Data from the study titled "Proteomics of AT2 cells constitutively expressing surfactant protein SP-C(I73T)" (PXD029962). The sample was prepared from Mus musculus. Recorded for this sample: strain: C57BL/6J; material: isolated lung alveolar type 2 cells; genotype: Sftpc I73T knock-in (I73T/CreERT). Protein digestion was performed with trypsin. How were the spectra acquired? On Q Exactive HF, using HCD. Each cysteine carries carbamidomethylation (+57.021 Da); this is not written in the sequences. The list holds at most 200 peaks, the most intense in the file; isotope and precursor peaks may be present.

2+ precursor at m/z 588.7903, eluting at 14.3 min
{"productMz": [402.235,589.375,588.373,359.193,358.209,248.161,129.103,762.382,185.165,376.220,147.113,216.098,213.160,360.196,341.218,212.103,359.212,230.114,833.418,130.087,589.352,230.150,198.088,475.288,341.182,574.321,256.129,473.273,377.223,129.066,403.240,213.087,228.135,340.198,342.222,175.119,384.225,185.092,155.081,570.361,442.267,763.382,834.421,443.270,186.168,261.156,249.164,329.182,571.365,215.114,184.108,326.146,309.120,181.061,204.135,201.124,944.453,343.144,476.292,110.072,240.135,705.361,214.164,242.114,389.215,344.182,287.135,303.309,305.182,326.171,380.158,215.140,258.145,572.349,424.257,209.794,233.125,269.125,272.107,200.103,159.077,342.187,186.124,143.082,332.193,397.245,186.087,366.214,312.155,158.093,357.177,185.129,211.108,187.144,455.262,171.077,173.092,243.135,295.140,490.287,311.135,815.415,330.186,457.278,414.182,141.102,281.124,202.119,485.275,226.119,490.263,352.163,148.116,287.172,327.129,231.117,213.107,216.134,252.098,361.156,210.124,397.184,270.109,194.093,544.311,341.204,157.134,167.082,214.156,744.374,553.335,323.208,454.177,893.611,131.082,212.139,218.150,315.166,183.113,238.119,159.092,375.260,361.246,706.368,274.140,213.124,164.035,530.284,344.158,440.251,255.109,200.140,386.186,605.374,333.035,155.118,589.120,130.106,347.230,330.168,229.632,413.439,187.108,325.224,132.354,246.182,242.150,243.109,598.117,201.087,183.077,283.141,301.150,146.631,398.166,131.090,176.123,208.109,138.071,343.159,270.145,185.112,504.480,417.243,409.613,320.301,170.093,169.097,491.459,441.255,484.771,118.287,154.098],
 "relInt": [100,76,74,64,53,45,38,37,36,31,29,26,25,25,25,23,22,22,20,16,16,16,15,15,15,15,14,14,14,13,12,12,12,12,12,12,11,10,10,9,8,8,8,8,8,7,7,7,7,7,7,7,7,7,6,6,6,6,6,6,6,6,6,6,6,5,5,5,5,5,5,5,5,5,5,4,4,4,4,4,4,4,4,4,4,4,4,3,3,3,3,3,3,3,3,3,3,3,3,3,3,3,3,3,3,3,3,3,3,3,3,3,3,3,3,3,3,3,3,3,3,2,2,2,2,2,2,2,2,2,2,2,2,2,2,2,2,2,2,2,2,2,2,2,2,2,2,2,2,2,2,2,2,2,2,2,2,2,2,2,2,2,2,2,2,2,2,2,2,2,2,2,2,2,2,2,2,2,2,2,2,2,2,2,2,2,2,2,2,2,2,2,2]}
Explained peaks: 147.113 is y1; 248.161 is y2; 305.182 is y3; 402.235 is y4; 473.273 is y5; 574.321 is y6; 705.361 is y7; 762.382 is y8; 833.418 is y9; 129.066 is b2; 216.098 is b3; 344.158 is b4; 129.103 is y1-H2O; 130.087 is y1-NH3; 230.150 is y2-H2O; 287.172 is y3-H2O; 384.225 is y4-H2O; 455.262 is y5-H2O; 344.182 is y7-H2O++; 744.374 is y8-H2O; 815.415 is y9-H2O; 944.453 is y10-NH3; 198.088 is b3-H2O; 326.146 is b4-H2O; 327.129 is b4-NH3; 397.184 is b5-H2O; 398.166 is b5-NH3; 226.119 is internal APG; 238.119 is internal PGT-H2O; 256.129 is internal PGT; 269.125 is internal ASQ-H2O; 270.145 is internal TAP; 287.135 is internal ASQ; 361.156 is internal AGMT; 130.106 is y1-H2O isotope; 131.090 is y1-NH3 isotope; 148.116 is y1 isotope; 249.164 is y2 isotope; 403.240 is y4 isotope; 706.368 is y7 isotope; 763.382 is y8 isotope; 834.421 is y9 isotope
Best hit: GASQAGMTAPGTK
Match confidence: very high, 99%
Competing matches: none
Mods: none | Precursor mass error: +4.7 ppm | Share of listed intensity explained: 33% | Cleavages seen: 11 of 12